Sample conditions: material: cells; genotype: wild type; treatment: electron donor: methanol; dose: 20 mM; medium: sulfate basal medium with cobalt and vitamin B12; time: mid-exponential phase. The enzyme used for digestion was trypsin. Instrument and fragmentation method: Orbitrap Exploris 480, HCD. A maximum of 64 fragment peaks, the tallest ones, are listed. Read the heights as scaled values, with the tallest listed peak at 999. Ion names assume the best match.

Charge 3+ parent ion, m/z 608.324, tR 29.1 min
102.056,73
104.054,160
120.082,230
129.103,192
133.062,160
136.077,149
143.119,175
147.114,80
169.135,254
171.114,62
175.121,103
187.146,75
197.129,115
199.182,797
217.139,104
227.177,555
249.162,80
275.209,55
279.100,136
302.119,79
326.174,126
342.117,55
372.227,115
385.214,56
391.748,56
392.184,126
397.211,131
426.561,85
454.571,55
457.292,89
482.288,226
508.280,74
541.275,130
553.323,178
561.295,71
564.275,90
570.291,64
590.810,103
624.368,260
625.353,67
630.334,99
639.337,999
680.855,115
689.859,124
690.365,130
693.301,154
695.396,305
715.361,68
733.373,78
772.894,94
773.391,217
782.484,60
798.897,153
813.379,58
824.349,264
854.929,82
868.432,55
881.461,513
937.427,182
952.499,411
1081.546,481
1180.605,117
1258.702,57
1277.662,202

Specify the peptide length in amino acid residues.
18 residues in total.

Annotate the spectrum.
y1 +R 175.121 | y4 +GHI 482.288 | y5 +A 553.323 | y6 +A 624.368 | y7 +A 695.396 | y9 +GE 881.461 | y10 +A 952.499 | y11 +E 1081.546 | y11(2+) 541.275 | y12 +V 1180.605 | y12(2+) 590.810 | y13 +P 1277.662 | y13(2+) 639.337 | y14(2+) +T 689.859 | y15(2+) +S 733.373 | y16(2+) +M 798.897 | b2 +LL 227.177 | y13-H2O(2+) 630.334 | y14-H2O(2+) 680.855 | a2 199.182 | int. PV-CO 169.135 | int. PV 197.129 | int. PVE 326.174 | int. PVEA 397.211 | imm E 102.056 | imm M 104.054 | y14(2+) isotope 690.365

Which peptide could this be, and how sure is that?
LLMSTPVEAGEAAAGHIR
How sure: 99%

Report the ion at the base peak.
m/z 639.337 = y13(2+); the last 13 residues (PVEAGEAAAGHIR), charge 2+.

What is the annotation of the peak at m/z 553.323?
The signal at m/z 553.323 is annotated y5: the last 5 residues (AGHIR), charge 1+.